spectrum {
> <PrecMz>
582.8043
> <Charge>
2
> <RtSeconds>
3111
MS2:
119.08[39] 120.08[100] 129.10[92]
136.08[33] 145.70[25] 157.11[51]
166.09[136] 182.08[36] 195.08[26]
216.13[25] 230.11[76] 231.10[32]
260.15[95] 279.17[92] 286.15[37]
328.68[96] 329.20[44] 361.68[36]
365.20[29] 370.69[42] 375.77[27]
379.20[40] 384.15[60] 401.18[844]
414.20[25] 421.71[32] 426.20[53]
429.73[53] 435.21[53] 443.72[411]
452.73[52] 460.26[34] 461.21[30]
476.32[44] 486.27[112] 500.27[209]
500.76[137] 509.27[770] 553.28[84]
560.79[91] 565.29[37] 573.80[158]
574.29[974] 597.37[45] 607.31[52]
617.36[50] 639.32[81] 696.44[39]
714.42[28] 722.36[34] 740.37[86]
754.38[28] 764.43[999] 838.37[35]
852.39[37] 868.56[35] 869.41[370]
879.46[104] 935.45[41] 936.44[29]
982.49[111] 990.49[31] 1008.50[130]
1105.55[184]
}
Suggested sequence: REDVRTELF [99%]
PTMs: none
Theoretical neutral mass: 1163.5935 Da
Precursor mass error: +0.5 ppm
Backbone bonds with an ion: 7 of 8
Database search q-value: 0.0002
Residues whose order the peaks leave open: V4-R5
Peak identities:
120.08 immonium F
166.09 y1
231.10 int(TE)
279.17 y2
286.15 b2
328.68 b5^2
370.69 b6-NH3^2
379.20 b6^2
384.15 b3-NH3
401.18 b3
435.21 b7-NH3^2
443.72 b7^2
486.27 int(VRTE)
500.27 b8^2
573.80 p-H2O^2
574.29 p-NH3^2
639.32 b5-NH3
740.37 b6-NH3
764.43 y6
869.41 b7-NH3
879.46 y7
982.49 b8-NH3
990.49 y8-H2O
1008.50 y8

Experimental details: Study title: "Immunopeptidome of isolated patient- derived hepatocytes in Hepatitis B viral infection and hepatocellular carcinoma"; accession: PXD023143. Material from Homo sapiens was analysed. Recorded for this sample: extract: HLA-I bound peptides (immunoprecipitation). The peptides were not produced by a protease digestion step. Mass spectrometer: Orbitrap Fusion Lumos. Fragmentation method: HCD.